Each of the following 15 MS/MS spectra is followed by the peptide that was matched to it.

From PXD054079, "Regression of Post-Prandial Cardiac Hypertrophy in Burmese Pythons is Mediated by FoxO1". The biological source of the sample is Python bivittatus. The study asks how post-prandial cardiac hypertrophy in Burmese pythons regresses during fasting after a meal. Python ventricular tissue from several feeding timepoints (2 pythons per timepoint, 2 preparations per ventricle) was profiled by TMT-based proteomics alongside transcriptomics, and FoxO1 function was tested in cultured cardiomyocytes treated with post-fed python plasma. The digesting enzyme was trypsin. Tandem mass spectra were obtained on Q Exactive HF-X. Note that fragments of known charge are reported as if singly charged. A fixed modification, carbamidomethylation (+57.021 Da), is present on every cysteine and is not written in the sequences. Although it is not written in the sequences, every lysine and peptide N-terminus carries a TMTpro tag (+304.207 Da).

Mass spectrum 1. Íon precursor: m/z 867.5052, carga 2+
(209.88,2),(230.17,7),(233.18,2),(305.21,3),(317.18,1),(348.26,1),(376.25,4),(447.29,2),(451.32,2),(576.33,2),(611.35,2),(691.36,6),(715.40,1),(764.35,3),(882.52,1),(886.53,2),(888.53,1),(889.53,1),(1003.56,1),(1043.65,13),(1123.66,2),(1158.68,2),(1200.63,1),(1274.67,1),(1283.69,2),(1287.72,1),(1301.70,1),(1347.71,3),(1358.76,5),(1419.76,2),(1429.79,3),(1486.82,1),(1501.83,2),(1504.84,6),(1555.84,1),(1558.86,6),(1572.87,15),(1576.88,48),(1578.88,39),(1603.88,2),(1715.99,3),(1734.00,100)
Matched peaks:
y1 +K: 451.32
y2 +C: 611.35
y3 +K: 1043.65
y4 +D: 1158.68
y5 +E: 1287.72
y6 +A: 1358.76
b1 +A: 376.25
b2 +A: 447.29
b3 +E: 576.33
b4 +D: 691.36
b5 +K: 1123.66
b6 +C: 1283.69
a1: 348.26
precursor: 1734.00
tag ion: 305.21
Best hit: AAEDKCK [90%]
Bond coverage: 6 of 6
Protein match: Tropomyosin alpha-1 chain isoform X1 (LOC103049418, A0A9F2R1H3)
Taxon: Python bivittatus
Precursor neutral mass: 1732.996 Da

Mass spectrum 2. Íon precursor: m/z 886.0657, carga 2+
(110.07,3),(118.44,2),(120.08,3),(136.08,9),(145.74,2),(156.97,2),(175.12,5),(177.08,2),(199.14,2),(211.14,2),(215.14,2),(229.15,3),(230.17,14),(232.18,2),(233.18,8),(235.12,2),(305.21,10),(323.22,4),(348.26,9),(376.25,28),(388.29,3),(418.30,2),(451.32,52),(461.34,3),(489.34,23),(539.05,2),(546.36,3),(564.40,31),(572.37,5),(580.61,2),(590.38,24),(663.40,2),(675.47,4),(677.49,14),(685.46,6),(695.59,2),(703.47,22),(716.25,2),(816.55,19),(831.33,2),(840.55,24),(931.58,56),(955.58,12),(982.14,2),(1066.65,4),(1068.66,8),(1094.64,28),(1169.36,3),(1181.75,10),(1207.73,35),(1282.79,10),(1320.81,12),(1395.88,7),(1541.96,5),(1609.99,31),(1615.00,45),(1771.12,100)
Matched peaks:
y1 +K: 451.32
y2 +I: 564.40
y3 +L: 677.49
y4 +Y: 840.55
y5 +D: 955.58
y6 +L: 1068.66
y7 +L: 1181.75
y8 +T: 1282.79
y9 +L: 1395.88
b1 +A: 376.25
b2 +L: 489.34
b3 +T: 590.38
b4 +L: 703.47
b5 +L: 816.55
b6 +D: 931.58
b7 +Y: 1094.64
b8 +L: 1207.73
b9 +I: 1320.81
b3-H2O: 572.37
b4-H2O: 685.46
a1: 348.26
a2: 461.34
a4: 675.47
a7: 1066.65
precursor: 1771.12
int(LT): 215.14
imm. Y: 136.08
tag ion: 305.21
Best hit: ALTLLDYLIK [99%]
Bond coverage: 9 of 9
Precursor neutral mass: 1770.117 Da

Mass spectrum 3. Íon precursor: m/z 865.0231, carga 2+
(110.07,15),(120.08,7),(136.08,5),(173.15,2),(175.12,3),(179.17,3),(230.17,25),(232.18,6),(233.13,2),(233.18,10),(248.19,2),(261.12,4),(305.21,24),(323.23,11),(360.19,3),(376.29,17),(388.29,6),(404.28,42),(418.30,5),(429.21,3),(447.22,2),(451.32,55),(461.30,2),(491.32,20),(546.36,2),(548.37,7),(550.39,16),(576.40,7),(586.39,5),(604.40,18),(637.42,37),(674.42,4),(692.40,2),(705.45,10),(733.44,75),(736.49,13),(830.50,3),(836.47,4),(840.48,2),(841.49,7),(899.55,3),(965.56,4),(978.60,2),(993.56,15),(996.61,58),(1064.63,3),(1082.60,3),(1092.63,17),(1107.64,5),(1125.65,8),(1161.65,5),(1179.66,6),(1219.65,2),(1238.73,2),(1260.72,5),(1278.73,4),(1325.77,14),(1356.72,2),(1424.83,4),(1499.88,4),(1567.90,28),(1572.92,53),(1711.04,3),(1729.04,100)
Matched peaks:
y1 +K: 451.32
y2 +V: 550.39
y3 +S: 637.42
y4 +V: 736.49
y5 +Y: 899.55
y6 +P: 996.61
y7 +E: 1125.65
y8 +L: 1238.73
y9 +S: 1325.77
b1 +V: 404.28
b2 +S: 491.32
b3 +L: 604.40
b4 +E: 733.44
b5 +P: 830.50
b6 +Y: 993.56
b7 +V: 1092.63
b8 +S: 1179.66
b9 +V: 1278.73
y6-H2O: 978.60
y7-H2O: 1107.64
b3-H2O: 586.39
b8-H2O: 1161.65
b9-H2O: 1260.72
a1: 376.29
a3: 576.40
a4: 705.45
a6: 965.56
a7: 1064.63
precursor: 1729.04
int(PY-CO): 233.13
int(PY): 261.12
int(PYV): 360.19
int(PYVS): 447.22
imm. Y: 136.08
tag ion: 305.21
Best hit: VSLEPYVSVK [99%]
Bond coverage: 9 of 9
Protein match: Enoyl-[acyl-carrier-protein] reductase, mitochondrial (MECR, A0A9F2NIH0)
Taxon: Python bivittatus
Precursor neutral mass: 1728.032 Da

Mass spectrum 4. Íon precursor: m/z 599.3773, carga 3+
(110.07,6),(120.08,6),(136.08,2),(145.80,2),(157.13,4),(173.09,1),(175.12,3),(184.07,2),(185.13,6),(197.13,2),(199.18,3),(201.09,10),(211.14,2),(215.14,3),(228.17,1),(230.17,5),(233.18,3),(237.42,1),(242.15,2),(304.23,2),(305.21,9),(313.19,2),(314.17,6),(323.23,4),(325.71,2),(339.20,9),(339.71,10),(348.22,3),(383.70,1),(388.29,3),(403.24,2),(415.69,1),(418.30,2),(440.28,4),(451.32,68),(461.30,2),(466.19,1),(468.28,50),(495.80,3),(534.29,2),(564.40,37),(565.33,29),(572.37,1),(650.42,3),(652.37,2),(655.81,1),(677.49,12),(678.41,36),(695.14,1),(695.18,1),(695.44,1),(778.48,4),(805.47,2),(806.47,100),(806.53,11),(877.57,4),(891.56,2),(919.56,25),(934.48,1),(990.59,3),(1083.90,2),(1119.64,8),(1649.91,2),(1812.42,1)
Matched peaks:
y1 +K: 451.32
y2 +L: 564.40
y3 +L: 677.49
y4 +E: 806.53
y5 +A: 877.57
b1 +Y: 468.28
b2 +P: 565.33
b3 +L: 678.41
b4 +Q: 806.47
b5 +L: 919.56
b6 +A: 990.59
b7 +E: 1119.64
a1: 440.28
a3: 650.42
a4: 778.48
a5: 891.56
int(LA-CO): 157.13
int(AE-CO): 173.09
int(LA): 185.13
int(AE): 201.09
int(PL): 211.14
int(LQ): 242.15
int(QLA): 313.19
int(LAE): 314.17
int(PLQ): 339.20
int(PLQLAE): 652.37
imm. Y: 136.08
tag ion: 305.21
Best hit: YPLQLAELLK [99%]
Bond coverage: 9 of 9
Precursor neutral mass: 1795.110 Da

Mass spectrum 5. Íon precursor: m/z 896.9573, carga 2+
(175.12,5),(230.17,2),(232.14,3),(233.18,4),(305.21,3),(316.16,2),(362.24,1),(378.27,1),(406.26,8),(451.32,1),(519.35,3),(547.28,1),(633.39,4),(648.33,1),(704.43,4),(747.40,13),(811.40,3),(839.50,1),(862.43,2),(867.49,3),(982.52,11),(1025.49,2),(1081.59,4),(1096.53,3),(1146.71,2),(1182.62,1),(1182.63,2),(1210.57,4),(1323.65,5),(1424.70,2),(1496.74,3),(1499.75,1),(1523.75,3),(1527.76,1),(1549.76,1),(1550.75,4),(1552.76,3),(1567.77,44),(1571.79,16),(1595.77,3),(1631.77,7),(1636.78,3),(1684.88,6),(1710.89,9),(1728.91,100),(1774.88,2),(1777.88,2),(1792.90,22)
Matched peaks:
y1 +R: 175.12
y7: 811.40
b1 +T: 406.26
b2 +L: 519.35
b3 +N: 633.39
b4 +A: 704.43
b5 +Y: 867.49
b6 +D: 982.52
b7 +V: 1081.59
b8 +T: 1182.63
y5-CH4SO: 547.28
y6-CH4SO: 648.33
y7-CH4SO: 747.40
y8-CH4SO: 862.43
y9-CH4SO: 1025.49
y10-CH4SO: 1096.53
y11-CH4SO: 1210.57
y12-CH4SO: 1323.65
a1: 378.27
a5: 839.50
precursor: 1792.90
tag ion: 305.21
Best hit: TLNAYDVTSTTM(+15.99)R [90%]
Bond coverage: 9 of 12
Protein match: Collagen alpha-1(XII) chain (COL12A1, A0A9F2NBY7)
Taxon: Python bivittatus
Precursor neutral mass: 1791.900 Da

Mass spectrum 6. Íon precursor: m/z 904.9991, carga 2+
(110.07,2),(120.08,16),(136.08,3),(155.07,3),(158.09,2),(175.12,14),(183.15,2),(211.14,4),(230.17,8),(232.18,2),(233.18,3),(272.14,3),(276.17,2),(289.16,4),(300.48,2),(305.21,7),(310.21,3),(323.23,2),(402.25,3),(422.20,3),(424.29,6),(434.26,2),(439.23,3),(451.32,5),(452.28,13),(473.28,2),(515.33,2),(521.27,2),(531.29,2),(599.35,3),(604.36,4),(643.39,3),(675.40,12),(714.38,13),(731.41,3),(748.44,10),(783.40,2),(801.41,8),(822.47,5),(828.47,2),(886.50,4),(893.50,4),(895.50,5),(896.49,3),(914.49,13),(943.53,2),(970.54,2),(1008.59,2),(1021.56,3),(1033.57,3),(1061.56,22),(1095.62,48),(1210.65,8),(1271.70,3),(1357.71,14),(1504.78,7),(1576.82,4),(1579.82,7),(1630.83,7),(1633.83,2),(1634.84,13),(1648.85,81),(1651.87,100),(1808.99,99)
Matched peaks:
y1 +R: 175.12
y2 +T: 276.17
y3 +Y: 439.23
y6 +PLV: 748.44
y7 +F: 895.50
y8 +L: 1008.59
y9 +S: 1095.62
y10 +D: 1210.65
y11 +F: 1357.71
b1 +F: 452.28
b2 +F: 599.35
b3 +D: 714.38
b4 +S: 801.41
b5 +L: 914.49
b6 +F: 1061.56
b8 +PL: 1271.70
y1-NH3: 158.09
y3-NH3: 422.20
y4-NH3: 521.27
y6-NH3: 731.41
b4-H2O: 783.40
a1: 424.29
a5: 886.50
a6: 1033.57
precursor-NH3^2: 896.49
precursor: 1808.99
int(PLV): 310.21
int(PLVY): 473.28
imm. F: 120.08
imm. Y: 136.08
tag ion: 305.21
Best hit: FFDSLFPLVYTR [99%]
Bond coverage: 10 of 11
Protein match: Glypican-5 (GPC5, A0A9F5IQ50)
Taxon: Python bivittatus
Precursor neutral mass: 1807.984 Da

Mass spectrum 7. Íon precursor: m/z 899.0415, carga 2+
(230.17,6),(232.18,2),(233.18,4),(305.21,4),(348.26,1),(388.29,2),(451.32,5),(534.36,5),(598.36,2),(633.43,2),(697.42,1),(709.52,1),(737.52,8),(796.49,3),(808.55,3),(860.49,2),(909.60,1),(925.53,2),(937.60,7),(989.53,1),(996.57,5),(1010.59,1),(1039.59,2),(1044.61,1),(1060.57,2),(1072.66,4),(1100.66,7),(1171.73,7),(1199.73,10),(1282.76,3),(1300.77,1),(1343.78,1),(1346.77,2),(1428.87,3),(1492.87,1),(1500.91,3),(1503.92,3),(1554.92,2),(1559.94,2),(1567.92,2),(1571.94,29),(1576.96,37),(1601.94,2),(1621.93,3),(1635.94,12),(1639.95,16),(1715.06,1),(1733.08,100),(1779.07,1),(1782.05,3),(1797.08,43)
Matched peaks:
y1 +K: 451.32
y2 +M(+15.99): 598.36
y3 +V: 697.42
y4 +Y: 860.49
y5 +E: 989.53
y6 +A: 1060.57
b1 +K: 737.52
b2 +A: 808.55
b3 +E: 937.60
b4 +Y: 1100.66
b5 +V: 1199.73
b6 +M(+15.99): 1346.77
y2-CH4SO: 534.36
y3-CH4SO: 633.43
y4-CH4SO: 796.49
y5-CH4SO: 925.53
y6-CH4SO: 996.57
b6-CH4SO: 1282.76
a1: 709.52
a3: 909.60
a4: 1072.66
a5: 1171.73
precursor: 1797.08
tag ion: 305.21
Best hit: KAEYVM(+15.99)K [90%]
Bond coverage: 6 of 6
Protein match: Glutathione S-transferase kappa 1 (GSTK1, A0A9F2WMG5)
Taxon: Python bivittatus
Precursor neutral mass: 1796.068 Da

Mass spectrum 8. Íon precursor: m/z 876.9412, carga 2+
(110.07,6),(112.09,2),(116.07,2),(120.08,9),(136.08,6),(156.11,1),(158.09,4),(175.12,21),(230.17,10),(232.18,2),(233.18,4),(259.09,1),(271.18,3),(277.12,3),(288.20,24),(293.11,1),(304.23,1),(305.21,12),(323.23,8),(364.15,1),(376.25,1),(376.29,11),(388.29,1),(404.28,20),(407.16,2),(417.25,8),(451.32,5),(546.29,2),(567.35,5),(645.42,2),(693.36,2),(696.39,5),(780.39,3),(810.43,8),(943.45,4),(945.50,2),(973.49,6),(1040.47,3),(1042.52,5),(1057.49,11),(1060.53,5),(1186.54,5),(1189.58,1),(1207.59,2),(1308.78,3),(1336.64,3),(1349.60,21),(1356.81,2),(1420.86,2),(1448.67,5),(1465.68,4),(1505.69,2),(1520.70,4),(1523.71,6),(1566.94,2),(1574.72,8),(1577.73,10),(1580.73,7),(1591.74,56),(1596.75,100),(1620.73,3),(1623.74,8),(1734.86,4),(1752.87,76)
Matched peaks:
y1 +R: 175.12
y2 +L: 288.20
y3 +E: 417.25
y4 +E: 546.29
y5 +F: 693.36
y6 +S: 780.39
y7 +Y: 943.45
y8 +N: 1057.49
y9 +E: 1186.54
y10 +Y: 1349.60
b1 +V: 404.28
b2 +Y: 567.35
b3 +E: 696.39
b4 +N: 810.43
b5 +Y: 973.49
b6 +S: 1060.53
b7 +F: 1207.59
b8 +E: 1336.64
b9 +E: 1465.68
y1-NH3: 158.09
y2-NH3: 271.18
y8-NH3: 1040.47
b6-H2O: 1042.52
b7-H2O: 1189.58
a1: 376.29
a5: 945.50
precursor: 1752.87
int(SFE): 364.15
int(YEN): 407.16
imm. R-NH3: 112.09
imm. F: 120.08
imm. Y: 136.08
tag ion: 305.21
Best hit: VYENYSFEELR [99%]
Bond coverage: 10 of 10
Protein match: RCR-type E3 ubiquitin transferase (MYCBP2, A0A9F5IT34)
Taxon: Python bivittatus
Precursor neutral mass: 1751.868 Da

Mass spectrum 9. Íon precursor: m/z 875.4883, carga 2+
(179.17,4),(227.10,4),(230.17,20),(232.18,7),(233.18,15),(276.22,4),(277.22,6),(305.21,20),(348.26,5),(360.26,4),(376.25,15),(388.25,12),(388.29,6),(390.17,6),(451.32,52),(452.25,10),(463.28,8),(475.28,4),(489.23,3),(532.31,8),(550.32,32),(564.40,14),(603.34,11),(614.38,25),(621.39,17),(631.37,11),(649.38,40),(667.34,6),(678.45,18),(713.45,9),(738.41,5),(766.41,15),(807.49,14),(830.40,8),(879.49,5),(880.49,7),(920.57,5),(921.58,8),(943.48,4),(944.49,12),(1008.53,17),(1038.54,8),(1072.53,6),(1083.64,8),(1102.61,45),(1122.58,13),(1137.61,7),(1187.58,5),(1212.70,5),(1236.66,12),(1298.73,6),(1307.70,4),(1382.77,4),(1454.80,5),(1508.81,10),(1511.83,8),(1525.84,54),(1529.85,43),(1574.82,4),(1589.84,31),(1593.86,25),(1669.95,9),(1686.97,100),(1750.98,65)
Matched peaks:
y1 +K: 451.32
y2 +L: 564.40
y3 +N: 678.45
y4 +E: 807.49
y5 +L: 920.57
y6 +Y: 1083.64
y8 +SQ: 1298.73
b1 +M(+15.99): 452.25
b3 +SQ: 667.34
b4 +Y: 830.40
b5 +L: 943.48
b6 +E: 1072.53
b2-CH4SO: 475.28
b3-CH4SO: 603.34
b4-CH4SO: 766.41
b5-CH4SO: 879.49
b6-CH4SO: 1008.53
b7-CH4SO: 1122.58
tag ion: 305.21
Best hit: M(+15.99)SQYLENLK [99%]
Bond coverage: 7 of 8
Protein match: NADH-cytochrome b5 reductase (LOC103065095, A0A9F5N0A7)
Taxon: Python bivittatus
Precursor neutral mass: 1748.962 Da

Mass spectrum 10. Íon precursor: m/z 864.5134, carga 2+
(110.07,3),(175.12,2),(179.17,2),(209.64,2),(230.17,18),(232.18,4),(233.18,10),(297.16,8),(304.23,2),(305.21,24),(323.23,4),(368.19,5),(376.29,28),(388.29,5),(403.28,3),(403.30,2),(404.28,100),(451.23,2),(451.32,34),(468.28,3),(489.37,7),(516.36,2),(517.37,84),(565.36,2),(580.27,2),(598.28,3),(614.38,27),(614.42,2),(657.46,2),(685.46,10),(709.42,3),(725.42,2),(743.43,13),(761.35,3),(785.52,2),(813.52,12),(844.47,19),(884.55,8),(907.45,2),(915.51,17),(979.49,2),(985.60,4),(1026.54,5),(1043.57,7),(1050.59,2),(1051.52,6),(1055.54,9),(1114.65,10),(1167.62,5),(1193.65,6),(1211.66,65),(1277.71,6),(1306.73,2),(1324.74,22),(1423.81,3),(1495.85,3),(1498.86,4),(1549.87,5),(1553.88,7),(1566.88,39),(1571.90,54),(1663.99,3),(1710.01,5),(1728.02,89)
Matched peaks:
y1 +K: 451.32
y2 +Y: 614.38
y3 +E: 743.43
y4 +T: 844.47
y5 +A: 915.51
y6 +Q: 1043.57
y8 +PA: 1211.66
y9 +L: 1324.74
b1 +V: 404.28
b2 +L: 517.37
b3 +P: 614.42
b4 +A: 685.46
b5 +Q: 813.52
b6 +A: 884.55
b7 +T: 985.60
b8 +E: 1114.65
b9 +Y: 1277.71
y3-H2O: 725.42
y6-NH3: 1026.54
y8-H2O: 1193.65
y9-H2O: 1306.73
a1: 376.29
a2: 489.37
a4: 657.46
a5: 785.52
precursor: 1728.02
int(PAQ): 297.16
int(PAQA): 368.19
int(PAQATE): 598.28
tag ion: 305.21
Best hit: VLPAQATEYK [99%]
Bond coverage: 9 of 9
Protein match: Staphylococcal nuclease domain-containing protein 1 (LOC103049776, A0A9F3QUC5)
Taxon: Python bivittatus
Precursor neutral mass: 1727.012 Da

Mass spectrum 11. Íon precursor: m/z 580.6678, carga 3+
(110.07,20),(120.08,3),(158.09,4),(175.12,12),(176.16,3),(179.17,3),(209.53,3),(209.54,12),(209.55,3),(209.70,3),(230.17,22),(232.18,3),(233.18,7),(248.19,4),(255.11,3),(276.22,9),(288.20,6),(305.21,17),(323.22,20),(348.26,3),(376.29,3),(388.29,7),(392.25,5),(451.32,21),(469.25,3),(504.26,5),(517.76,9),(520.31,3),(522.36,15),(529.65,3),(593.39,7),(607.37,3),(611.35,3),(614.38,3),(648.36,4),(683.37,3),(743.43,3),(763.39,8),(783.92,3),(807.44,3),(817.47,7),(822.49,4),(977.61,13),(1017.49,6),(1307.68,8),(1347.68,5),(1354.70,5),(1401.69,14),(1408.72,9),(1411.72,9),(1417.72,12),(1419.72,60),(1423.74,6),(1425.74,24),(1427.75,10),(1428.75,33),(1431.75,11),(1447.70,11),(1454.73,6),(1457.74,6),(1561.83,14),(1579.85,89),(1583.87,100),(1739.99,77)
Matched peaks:
y1 +K: 451.32
y2 +A: 522.36
y3 +A: 593.39
y6 +RDL: 977.61
b1 +S: 392.25
b2 +Q: 520.31
b4 +GA: 648.36
b5 +D: 763.39
b7^2 +RD: 517.76
b7-NH3: 1017.49
precursor: 1739.99
tag ion: 305.21
Best hit: SQGADRDLAAK [90%]
Bond coverage: 8 of 10
Protein match: Microtubule-actin cross-linking factor 1 isoform X1 (MACF1, A0A9F2QZF6)
Taxon: Python bivittatus
Precursor neutral mass: 1738.982 Da

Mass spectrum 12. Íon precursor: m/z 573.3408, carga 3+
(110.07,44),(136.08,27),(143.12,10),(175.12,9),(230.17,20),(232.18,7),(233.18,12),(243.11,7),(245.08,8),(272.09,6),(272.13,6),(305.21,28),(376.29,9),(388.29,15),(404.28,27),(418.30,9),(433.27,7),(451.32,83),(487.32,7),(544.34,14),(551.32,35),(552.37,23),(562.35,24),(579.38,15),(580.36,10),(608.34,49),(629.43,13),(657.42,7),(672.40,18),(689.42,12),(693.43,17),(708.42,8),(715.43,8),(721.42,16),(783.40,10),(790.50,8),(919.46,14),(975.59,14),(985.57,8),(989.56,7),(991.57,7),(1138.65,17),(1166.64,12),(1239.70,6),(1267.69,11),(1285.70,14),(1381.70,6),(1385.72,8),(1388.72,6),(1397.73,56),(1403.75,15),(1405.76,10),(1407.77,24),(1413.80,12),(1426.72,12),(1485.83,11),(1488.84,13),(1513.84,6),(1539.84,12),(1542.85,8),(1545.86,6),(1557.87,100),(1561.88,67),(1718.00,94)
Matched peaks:
y1 +K: 451.32
y2 +T: 552.37
y3 +Y: 715.43
b1 +L: 418.30
b3 +RD: 689.42
b7: 1166.64
b8 +T: 1267.69
b3-NH3: 672.40
b6-H2O: 985.57
a7: 1138.65
a8: 1239.70
precursor: 1718.00
imm. Y: 136.08
tag ion: 305.21
Best hit: LRDVNTYTK [99%]
Bond coverage: 5 of 8
Protein match: Plectin isoform X1 (LOC103048428, A0A9F3QTW4)
Taxon: Python bivittatus
Precursor neutral mass: 1717.001 Da

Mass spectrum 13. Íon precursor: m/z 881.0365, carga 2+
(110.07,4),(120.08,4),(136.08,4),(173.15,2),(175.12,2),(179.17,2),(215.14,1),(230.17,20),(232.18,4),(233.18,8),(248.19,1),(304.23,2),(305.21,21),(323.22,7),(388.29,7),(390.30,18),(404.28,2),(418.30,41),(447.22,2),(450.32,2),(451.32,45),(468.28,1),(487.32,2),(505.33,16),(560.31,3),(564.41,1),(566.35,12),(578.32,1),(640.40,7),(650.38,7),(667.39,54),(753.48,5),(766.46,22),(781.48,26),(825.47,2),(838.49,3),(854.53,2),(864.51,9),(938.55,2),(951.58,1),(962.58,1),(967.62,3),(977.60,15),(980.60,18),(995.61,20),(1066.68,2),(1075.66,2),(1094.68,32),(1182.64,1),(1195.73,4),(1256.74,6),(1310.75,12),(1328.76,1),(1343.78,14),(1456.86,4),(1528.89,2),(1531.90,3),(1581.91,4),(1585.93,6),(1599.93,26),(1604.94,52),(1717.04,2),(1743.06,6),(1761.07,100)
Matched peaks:
y1 +K: 451.32
y2 +D: 566.35
y3 +T: 667.39
y4 +V: 766.46
y6 +TL: 980.60
y8 +YL: 1256.74
y9 +S: 1343.78
b1 +I: 418.30
b2 +S: 505.33
b4 +YL: 781.48
b6 +TL: 995.61
b7 +V: 1094.68
b8 +T: 1195.73
b9 +D: 1310.75
y6-H2O: 962.58
y7-H2O: 1075.66
b2-H2O: 487.32
b3-H2O: 650.38
b5-H2O: 864.51
b6-H2O: 977.60
a1: 390.30
a3: 640.40
a4: 753.48
a6: 967.62
a7: 1066.68
precursor: 1761.07
int(LT): 215.14
imm. Y: 136.08
tag ion: 305.21
Best hit: ISYLTLVTDK [99%]
Bond coverage: 7 of 9
Protein match: Autophagy protein 5 (ATG5, A0A9F2N7P3)
Taxon: Python bivittatus
Precursor neutral mass: 1760.058 Da

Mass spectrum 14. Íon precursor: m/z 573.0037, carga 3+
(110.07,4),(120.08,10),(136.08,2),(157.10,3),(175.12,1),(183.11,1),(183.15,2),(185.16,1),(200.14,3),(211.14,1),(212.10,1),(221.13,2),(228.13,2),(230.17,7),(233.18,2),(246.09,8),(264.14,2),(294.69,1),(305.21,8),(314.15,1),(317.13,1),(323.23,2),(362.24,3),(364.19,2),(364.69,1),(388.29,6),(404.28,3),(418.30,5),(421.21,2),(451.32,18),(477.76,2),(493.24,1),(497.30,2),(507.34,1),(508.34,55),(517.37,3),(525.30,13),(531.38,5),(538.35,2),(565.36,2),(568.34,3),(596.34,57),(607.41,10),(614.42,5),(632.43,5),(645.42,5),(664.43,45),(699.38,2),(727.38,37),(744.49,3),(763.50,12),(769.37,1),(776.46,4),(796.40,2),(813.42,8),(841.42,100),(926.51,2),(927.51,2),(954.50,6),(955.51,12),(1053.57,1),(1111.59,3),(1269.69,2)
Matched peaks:
y1 +K: 451.32
y2 +G: 508.34
y3 +V: 607.41
y4 +G: 664.43
y5 +V: 763.50
b1 +G: 362.24
b2 +Y: 525.30
b3 +A: 596.34
b4 +M: 727.38
b5 +N: 841.42
b6 +I: 954.50
b7 +V: 1053.57
a2: 497.30
a3: 568.34
a4: 699.38
a5: 813.42
a6: 926.51
int(VG): 157.10
int(NI-CO): 200.14
int(NI): 228.13
int(MN): 246.09
int(AMN): 317.13
imm. Y: 136.08
tag ion: 305.21
Best hit: GYAMNIVGVGK [99%]
Bond coverage: 10 of 10
Protein match: Myomesin-3 (MYOM3, A0A9F2N3M7)
Taxon: Python bivittatus
Precursor neutral mass: 1715.989 Da

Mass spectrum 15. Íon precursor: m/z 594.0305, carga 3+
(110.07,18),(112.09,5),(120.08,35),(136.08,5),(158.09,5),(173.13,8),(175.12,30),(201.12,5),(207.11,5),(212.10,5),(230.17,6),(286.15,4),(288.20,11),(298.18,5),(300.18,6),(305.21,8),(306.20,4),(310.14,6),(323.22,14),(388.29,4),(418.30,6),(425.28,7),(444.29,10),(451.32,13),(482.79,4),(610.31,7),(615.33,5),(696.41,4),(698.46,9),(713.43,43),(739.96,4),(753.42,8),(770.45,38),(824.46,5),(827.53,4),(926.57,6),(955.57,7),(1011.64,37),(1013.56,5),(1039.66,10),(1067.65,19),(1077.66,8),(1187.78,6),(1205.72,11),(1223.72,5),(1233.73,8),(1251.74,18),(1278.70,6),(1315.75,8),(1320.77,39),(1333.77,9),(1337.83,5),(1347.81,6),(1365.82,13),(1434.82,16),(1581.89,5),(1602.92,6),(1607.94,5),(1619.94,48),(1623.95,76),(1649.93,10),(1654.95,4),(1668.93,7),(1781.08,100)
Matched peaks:
y1 +R: 175.12
y6: 713.43
b4: 770.45
b7 +ALL: 1067.65
b9 +PS: 1251.74
y1-NH3: 158.09
y2-NH3: 286.15
y5-NH3^2: 300.18
y6-NH3: 696.41
b4-NH3: 753.42
b5-NH3: 824.46
b9-H2O: 1233.73
a7: 1039.66
int(LPS): 298.18
int(PPD): 310.14
imm. R-NH3: 112.09
tag ion: 305.21
Best hit: RPPDALLPSLLQR [90%]
Bond coverage: 4 of 12
Protein match: Lipase maturation factor (LMF2, A0A9F2R9J5)
Taxon: Python bivittatus
Precursor neutral mass: 1779.070 Da